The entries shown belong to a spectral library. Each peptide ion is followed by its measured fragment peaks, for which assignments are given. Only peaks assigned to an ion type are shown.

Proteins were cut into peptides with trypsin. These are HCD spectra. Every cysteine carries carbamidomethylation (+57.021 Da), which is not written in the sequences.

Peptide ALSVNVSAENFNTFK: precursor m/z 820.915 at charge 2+
147.113 : 13 = y1
157.134 : 12 = a2
159.113 : 13 = SV-CO internal
173.129 : 11 = LS-CO internal
183.113 : 10 = LS-H2O internal
185.129 : 30 = b2
186.123 : 12 = VN-CO internal
187.108 : 9 = SV internal
201.123 : 36 = LS internal
214.118 : 20 = VN internal
254.150 : 48 = b3-H2O
258.145 : 9 = VSA internal
272.162 : 20 = b3
294.183 : 8 = y2
301.152 : 18 = SVN internal
353.216 : 11 = b4-H2O
509.275 : 11 = y4
970.466 : 18 = y8
1057.490 : 100 = y9
1156.559 : 16 = y10
1270.613 : 53 = y11
Chance of being right: 0.99

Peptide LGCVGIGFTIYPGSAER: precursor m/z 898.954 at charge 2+
171.113 : 4 = b2
175.119 : 9 = y1
218.059 : 3 = GC internal
270.181 : 4 = VGI internal
303.149 : 7 = a3
317.127 : 8 = GCV internal
331.144 : 29 = b3
374.150 : 6 = GCVG internal
375.200 : 2 = y3
402.219 : 6 = a4
430.212 : 3 = b4
459.239 : 10 = a5
487.233 : 14 = b5
501.243 : 1 = y5-H2O
519.257 : 3 = y5
572.323 : 8 = a6
599.275 : 7 = y6-NH3
600.315 : 5 = b6
616.305 : 55 = y6
639.326 : 2 = b7-H2O
675.348 : 1 = y13-H2O 2+
761.360 : 3 = y7-H2O
762.346 : 4 = y7-NH3
779.369 : 37 = y7
887.449 : 4 = b9-H2O
892.452 : 19 = y8
905.452 : 1 = b9
993.499 : 32 = y9
1000.531 : 1 = b10-H2O
1140.571 : 23 = y10
1179.581 : 4 = y11-H2O
1197.590 : 100 = y11
1310.680 : 17 = y12
1350.682 : 2 = y13-NH3
1367.697 : 56 = y13
1466.770 : 9 = y14
Chance of being right: 0.99

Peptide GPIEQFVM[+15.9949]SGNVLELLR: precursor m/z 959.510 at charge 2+
155.081 : 62 = b2
175.119 : 47 = y1
183.149 : 31 = PI-CO internal
211.144 : 9 = PI internal
240.098 : 8 = EQ-H2O internal
240.170 : 34 = a3
258.109 : 8 = EQ internal
268.166 : 36 = b3
288.202 : 24 = y2
340.186 : 6 = PIE internal
358.174 : 9 = SGNV internal
369.213 : 17 = a4
387.168 : 7 = EQF-H2O internal
397.207 : 33 = b4
401.286 : 31 = y3
405.175 : 9 = EQF internal
525.268 : 17 = b5
530.332 : 26 = y4
643.417 : 37 = y5
672.335 : 20 = b6
742.490 : 7 = y6
771.403 : 6 = b7
913.545 : 40 = y8
1000.578 : 100 = y9
1083.614 : 89 = y10-CH4SO
1147.614 : 82 = y10
1182.686 : 67 = y11-CH4SO
1246.680 : 69 = y11
1329.753 : 85 = y12-CH4SO
1393.753 : 59 = y12
1457.801 : 32 = y13-CH4SO
1521.815 : 28 = y13
1650.848 : 17 = y14
Chance of being right: 0.99

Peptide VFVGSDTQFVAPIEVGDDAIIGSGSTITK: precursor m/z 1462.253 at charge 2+
219.149 : 9 = a2
247.143 : 14 = b2
359.159 : 3 = VGSD internal
361.134 : 3 = GSDT internal
377.182 : 3 = TQF internal
462.291 : 4 = y4
605.297 : 4 = b6
606.348 : 9 = y6
693.378 : 9 = y7
706.348 : 4 = b7
750.399 : 55 = y8
816.389 : 11 = b8-H2O
834.397 : 23 = b8
863.484 : 33 = y9
963.460 : 17 = b9-H2O
976.572 : 10 = y10
981.467 : 38 = b9
1047.601 : 18 = y11
1062.531 : 8 = b10-H2O
1080.553 : 15 = b10
1133.570 : 5 = b11-H2O
1151.580 : 9 = b11
1162.645 : 16 = y12
1334.685 : 32 = y14
1433.742 : 11 = y15
1544.786 : 4 = y16-H2O
1562.774 : 17 = y16
1675.885 : 4 = y17
1754.906 : 4 = y18-H2O
1772.926 : 100 = y18
1825.970 : 4 = y19-H2O
1826.953 : 10 = y19-NH3
1843.968 : 55 = y19
1943.056 : 19 = y20
2090.092 : 11 = y21
Chance of being right: 0.99